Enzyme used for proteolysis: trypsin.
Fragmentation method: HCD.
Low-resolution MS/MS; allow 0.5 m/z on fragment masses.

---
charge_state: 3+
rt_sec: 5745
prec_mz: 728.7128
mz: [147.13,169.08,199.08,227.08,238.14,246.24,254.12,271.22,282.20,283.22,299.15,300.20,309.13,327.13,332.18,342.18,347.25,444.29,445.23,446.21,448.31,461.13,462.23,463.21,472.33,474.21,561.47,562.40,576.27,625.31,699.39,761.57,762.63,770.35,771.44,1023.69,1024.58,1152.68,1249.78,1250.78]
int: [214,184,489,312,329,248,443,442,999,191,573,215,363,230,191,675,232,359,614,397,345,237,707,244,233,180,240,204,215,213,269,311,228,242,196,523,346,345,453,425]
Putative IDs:
- (+57.02)-QLYPASAFPEDFSILTTVK (0.60)
Peak annotations:
282.20 → b2-NH3
462.23 → b3
445.23 → b3-NH3
299.15 → b2
1023.69 → y9
1249.78 → y11
271.22 → a2
1250.78 → y11 M+1
444.29 → b3-H2O
1024.58 → y9 M+1
448.31 → y4
1152.68 → y10
761.57 → y7
246.24 → y2
463.21 → b3 M+1
770.35 → b7-H2O
561.47 → y5
347.25 → y3
147.13 → y1
625.31 → y11^2+